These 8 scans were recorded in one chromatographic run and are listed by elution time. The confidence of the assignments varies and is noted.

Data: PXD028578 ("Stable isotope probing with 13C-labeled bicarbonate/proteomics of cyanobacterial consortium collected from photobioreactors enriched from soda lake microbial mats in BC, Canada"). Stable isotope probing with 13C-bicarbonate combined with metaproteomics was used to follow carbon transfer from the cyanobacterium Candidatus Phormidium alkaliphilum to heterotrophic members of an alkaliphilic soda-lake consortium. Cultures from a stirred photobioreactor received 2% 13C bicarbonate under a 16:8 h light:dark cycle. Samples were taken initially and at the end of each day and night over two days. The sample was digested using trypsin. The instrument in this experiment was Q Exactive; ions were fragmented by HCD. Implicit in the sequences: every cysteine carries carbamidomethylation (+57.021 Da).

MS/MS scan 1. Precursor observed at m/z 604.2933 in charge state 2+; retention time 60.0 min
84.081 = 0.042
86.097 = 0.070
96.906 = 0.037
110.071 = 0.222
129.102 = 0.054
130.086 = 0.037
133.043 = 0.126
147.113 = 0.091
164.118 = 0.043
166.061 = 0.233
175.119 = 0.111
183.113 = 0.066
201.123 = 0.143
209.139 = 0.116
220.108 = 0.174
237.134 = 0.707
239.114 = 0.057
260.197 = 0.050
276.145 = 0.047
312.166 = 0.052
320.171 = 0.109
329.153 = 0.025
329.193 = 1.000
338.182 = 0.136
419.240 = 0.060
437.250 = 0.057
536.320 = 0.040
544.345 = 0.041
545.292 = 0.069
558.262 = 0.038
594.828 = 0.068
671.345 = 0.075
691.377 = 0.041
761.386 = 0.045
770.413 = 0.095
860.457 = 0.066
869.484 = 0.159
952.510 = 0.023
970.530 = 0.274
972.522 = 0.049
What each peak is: [(147.113, "y1"), (260.197, "y2"), (544.345, "y5"), (691.377, "y6"), (129.102, "y1-H2O"), (130.086, "y1-NH3"), (201.123, "a2"), (84.081, "imm. K-NH3"), (86.097, "imm. L/I"), (133.043, "imm. C(cam)")]
Peptide candidates:
1) EVCQM(ox)ANVIK: fairly high, 90%
Likely also present: VHTVVLNDPGR/2 at m/z 603.83, with y1 175.119, b2 237.134, y3 329.193, b3 338.182, b4 437.250, b5 536.320, y5 558.262, y6 671.345, y7 770.413, y8 869.484, y9 970.530

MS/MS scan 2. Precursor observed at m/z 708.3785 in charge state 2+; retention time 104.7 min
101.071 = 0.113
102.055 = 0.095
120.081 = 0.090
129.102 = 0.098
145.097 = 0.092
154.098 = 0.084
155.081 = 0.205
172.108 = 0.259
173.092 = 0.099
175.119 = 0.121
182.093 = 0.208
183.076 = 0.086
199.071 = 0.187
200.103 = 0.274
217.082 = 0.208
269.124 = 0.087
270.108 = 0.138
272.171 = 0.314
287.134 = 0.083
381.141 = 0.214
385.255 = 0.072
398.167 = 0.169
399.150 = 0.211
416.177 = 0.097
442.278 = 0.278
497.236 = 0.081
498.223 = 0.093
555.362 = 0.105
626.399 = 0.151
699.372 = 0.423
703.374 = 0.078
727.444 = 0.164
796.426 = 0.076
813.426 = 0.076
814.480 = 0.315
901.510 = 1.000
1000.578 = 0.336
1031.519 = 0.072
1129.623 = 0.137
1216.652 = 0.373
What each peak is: [(175.119, "y1"), (272.171, "y2"), (385.255, "y3"), (442.278, "y4"), (555.362, "y5"), (626.399, "y6"), (727.444, "y7"), (814.480, "y8"), (901.510, "y9"), (1000.578, "y10"), (1129.623, "y11"), (1216.652, "y12"), (200.103, "b2"), (287.134, "b3"), (416.177, "b4"), (182.093, "b2-H2O"), (183.076, "b2-NH3"), (269.124, "b3-H2O"), (270.108, "b3-NH3"), (398.167, "b4-H2O"), (399.150, "b4-NH3"), (497.236, "b5-H2O"), (498.223, "b5-NH3"), (101.071, "a1"), (172.108, "a2"), (699.372, "precursor-H2O++"), (145.097, "internal TA-CO"), (155.081, "internal TA-H2O"), (173.092, "internal TA"), (199.071, "internal SE-H2O"), (217.082, "internal SE"), (102.055, "imm. E")]
Peptide candidates:
1) QASEVSSTALGLPR: high, 99%

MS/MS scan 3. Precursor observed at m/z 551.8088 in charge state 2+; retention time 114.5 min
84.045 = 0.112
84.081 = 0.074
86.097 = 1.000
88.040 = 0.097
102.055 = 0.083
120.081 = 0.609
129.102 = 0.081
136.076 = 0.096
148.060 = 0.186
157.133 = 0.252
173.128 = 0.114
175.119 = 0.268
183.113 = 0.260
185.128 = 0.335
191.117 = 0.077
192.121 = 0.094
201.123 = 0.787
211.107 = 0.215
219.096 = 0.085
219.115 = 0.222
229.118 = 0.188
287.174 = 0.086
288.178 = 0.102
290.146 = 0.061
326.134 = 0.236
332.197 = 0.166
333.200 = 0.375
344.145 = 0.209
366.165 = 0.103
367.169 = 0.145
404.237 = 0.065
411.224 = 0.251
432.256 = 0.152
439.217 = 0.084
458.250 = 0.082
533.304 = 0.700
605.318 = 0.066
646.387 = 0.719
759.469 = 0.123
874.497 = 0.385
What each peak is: [(175.119, "y1"), (432.256, "y4"), (533.304, "y5"), (646.387, "y6"), (759.469, "y7"), (874.497, "y8"), (229.118, "b2"), (344.145, "b3"), (211.107, "b2-H2O"), (326.134, "b3-H2O"), (439.217, "b4-H2O"), (102.055, "a1"), (201.123, "a2"), (84.045, "imm. E-H2O"), (86.097, "imm. L/I"), (88.040, "imm. D")]
Peptide candidates:
1) EVDIITASVR: high, 99%

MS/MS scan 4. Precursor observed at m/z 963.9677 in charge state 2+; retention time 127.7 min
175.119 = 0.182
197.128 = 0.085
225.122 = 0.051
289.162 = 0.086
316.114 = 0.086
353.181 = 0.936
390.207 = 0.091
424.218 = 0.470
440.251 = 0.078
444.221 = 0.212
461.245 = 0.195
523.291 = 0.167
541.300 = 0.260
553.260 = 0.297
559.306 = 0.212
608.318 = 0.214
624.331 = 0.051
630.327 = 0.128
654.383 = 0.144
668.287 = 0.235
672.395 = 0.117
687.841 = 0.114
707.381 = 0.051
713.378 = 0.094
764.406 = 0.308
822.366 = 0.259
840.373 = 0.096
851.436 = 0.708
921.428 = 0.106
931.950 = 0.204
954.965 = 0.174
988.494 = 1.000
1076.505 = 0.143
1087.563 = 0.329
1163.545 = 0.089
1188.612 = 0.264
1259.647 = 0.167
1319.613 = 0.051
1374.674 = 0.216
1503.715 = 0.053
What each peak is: [(175.119, "y1"), (289.162, "y2"), (390.207, "y3"), (461.245, "y4"), (608.318, "y5"), (707.381, "y6"), (764.406, "y7"), (851.436, "y8"), (988.494, "y9"), (1087.563, "y10"), (1188.612, "y11"), (1259.647, "y12"), (630.327, "y12++"), (1374.674, "y13"), (687.841, "y13++"), (1503.715, "y14"), (225.122, "b2"), (353.181, "b3"), (424.218, "b4"), (553.260, "b5"), (668.287, "b6"), (840.373, "b8"), (1076.505, "b10"), (1319.613, "b13"), (444.221, "y4-NH3"), (822.366, "b8-H2O"), (921.428, "b9-H2O"), (197.128, "a2"), (954.965, "precursor-H2O++"), (316.114, "internal AED")]
Peptide candidates:
1) (pyro)-QLQAEDATVHSGVFATNR: high, 99%

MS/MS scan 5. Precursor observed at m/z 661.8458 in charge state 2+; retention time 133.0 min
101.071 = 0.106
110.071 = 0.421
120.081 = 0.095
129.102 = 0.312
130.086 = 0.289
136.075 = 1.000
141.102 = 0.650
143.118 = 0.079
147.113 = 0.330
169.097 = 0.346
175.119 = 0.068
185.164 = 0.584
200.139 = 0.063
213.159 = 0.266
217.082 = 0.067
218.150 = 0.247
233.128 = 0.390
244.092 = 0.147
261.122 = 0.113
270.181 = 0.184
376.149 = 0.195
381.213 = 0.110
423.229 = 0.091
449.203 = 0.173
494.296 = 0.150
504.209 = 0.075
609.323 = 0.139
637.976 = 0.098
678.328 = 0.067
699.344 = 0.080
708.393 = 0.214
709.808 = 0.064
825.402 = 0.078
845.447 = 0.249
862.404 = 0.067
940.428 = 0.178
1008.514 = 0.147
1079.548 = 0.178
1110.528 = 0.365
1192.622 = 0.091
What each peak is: [(147.113, "y1"), (678.328, "y6"), (825.402, "y7"), (940.428, "y8"), (1110.528, "y10"), (213.159, "b2"), (270.181, "b3"), (129.102, "y1-H2O"), (130.086, "y1-NH3"), (185.164, "a2"), (120.081, "imm. F")]
Peptide candidates:
1) IVGIDFSEESVK: high, 99%

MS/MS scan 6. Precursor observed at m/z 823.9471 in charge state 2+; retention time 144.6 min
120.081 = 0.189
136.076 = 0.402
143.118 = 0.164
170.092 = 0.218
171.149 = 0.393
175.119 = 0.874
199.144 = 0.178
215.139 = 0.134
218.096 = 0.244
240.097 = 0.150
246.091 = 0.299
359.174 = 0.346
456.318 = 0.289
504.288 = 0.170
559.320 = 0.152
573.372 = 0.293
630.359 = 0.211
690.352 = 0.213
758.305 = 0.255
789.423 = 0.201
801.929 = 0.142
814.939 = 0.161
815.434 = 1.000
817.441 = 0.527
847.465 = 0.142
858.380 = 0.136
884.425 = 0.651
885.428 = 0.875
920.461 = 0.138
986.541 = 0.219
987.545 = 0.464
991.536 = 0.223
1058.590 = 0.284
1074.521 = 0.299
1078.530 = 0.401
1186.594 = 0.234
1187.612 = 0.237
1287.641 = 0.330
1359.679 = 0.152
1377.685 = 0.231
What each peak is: [(175.119, "y1"), (573.372, "y5"), (1377.685, "y12"), (1074.521, "b9"), (1187.612, "b10"), (1359.679, "b12"), (814.939, "precursor-H2O++"), (815.434, "precursor-NH3++"), (120.081, "imm. F")]
Peptide candidates:
1) RLQEEFAAELATLR: fairly high, 90%

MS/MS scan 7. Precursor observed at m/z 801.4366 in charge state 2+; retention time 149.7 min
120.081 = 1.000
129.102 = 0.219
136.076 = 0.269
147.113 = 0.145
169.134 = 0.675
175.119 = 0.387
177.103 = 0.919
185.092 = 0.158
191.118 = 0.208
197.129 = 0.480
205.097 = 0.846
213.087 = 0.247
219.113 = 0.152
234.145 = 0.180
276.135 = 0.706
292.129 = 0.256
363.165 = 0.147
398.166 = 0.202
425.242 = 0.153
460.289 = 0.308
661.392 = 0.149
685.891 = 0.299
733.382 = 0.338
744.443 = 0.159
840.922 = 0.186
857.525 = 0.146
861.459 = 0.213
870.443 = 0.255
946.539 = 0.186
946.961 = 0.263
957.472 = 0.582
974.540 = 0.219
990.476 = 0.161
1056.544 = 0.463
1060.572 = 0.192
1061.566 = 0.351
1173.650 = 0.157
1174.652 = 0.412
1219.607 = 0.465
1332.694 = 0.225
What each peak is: [(147.113, "y1"), (861.459, "y7"), (974.540, "y8"), (129.102, "y1-H2O"), (120.081, "imm. F")]
Peptide candidates:
1) DTIAQVIGEQFRPK: low, 60%
2) M(ox)PTIQQLVRSERK: very low, 5%
The evidence is split between these peptides.

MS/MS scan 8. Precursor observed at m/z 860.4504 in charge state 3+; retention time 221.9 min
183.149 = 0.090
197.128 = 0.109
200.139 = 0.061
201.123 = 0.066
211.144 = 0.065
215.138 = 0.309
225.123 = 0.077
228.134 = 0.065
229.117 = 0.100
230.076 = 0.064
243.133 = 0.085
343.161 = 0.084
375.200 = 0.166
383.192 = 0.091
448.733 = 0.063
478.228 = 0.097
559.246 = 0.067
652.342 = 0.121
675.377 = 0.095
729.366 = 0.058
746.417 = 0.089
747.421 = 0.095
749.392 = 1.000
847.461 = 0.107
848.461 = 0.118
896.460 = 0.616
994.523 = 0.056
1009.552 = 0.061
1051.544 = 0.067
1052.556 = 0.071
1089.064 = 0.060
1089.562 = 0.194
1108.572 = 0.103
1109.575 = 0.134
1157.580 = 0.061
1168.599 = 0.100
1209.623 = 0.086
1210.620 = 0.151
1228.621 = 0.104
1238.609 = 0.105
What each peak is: [(652.342, "y5"), (749.392, "y6"), (375.200, "y6++"), (896.460, "y7"), (448.733, "y7++"), (1009.552, "y8"), (1238.609, "y10"), (229.117, "b2"), (559.246, "b5"), (1157.580, "b10"), (1228.621, "b11"), (1210.620, "b11-H2O"), (201.123, "a2"), (200.139, "internal NI-CO"), (215.138, "internal IE-CO"), (225.123, "internal IE-H2O"), (228.134, "internal NI"), (230.076, "internal DN"), (243.133, "internal IE"), (343.161, "internal IDN"), (478.228, "internal SINY")]
Peptide candidates:
1) IDSGWIEKVEAIDNIFPSINYR: fairly high, 90%